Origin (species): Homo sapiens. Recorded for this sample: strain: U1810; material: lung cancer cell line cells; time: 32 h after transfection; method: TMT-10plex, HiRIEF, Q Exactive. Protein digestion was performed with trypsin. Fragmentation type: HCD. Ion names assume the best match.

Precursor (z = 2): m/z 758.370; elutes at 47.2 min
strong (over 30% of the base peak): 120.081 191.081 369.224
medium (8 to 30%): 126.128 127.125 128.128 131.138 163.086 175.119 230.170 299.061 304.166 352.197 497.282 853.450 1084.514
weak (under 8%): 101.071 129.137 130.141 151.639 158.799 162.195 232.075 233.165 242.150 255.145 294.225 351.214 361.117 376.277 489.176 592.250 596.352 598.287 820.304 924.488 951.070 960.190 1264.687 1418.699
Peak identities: 175.119 (y1 +R) | 369.224 (y3 +PP) | 497.282 (y4 +Q) | 596.352 (y5 +V) | 853.450 (y7 +EQ) | 924.488 (y8 +A) | 1084.514 (y9 +C[Carbamidomethyl]) | 191.081 (b1 +[Carbamyl]-F) | 304.166 (b2 +L) | 592.250 (b4 +QC[Carbamidomethyl]) | 255.145 (y2-NH3) | 351.214 (y3-H2O) | 352.197 (y3-NH3) | 163.086 (a1) | 232.075 (internal-C[Carbamidomethyl]A) | 242.150 (internal-LQ) | 361.117 (internal-C[Carbamidomethyl]AE) | 489.176 (internal-QC[Carbamidomethyl]AE) | 101.071 (Imm-Q) | 120.081 (Imm-F)
Top candidate: [Carbamyl]-FLQC[Carbamidomethyl]AEQVQPPR [confident]
Modified residues: carbamylation on the N-terminus and carbamidomethylation on C4
Elemental formula: C65H102N20O20S
Monoisotopic mass: 1514.7300 Da
Intensity explained: 69%
Protein match: Coiled-coil-helix-coiled-coil-helix domain-containing protein 5 (CHCHD5, Q9BSY4)
Protein's organism: Homo sapiens
Order taken from the database: E6-Q7